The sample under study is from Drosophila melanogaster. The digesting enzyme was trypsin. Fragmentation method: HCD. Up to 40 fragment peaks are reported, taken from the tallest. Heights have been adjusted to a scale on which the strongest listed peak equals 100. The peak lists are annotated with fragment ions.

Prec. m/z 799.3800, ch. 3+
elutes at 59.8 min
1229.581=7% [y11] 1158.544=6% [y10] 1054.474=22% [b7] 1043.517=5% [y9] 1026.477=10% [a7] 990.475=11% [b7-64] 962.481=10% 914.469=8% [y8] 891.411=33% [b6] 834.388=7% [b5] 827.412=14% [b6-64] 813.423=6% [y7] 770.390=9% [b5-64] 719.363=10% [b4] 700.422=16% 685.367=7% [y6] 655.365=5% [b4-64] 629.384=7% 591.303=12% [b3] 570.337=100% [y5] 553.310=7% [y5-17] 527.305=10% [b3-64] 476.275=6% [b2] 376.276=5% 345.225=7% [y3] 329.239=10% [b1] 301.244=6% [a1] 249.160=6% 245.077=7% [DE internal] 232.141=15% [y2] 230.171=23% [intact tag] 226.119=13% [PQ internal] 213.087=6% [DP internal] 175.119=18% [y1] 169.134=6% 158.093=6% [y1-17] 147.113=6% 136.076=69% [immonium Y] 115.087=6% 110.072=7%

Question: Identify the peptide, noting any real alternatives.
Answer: {"(tmt)-VM(ox)DQDGYIADETQDPQLGR": "firm, 99%"}

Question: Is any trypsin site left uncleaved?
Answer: No missed cleavages.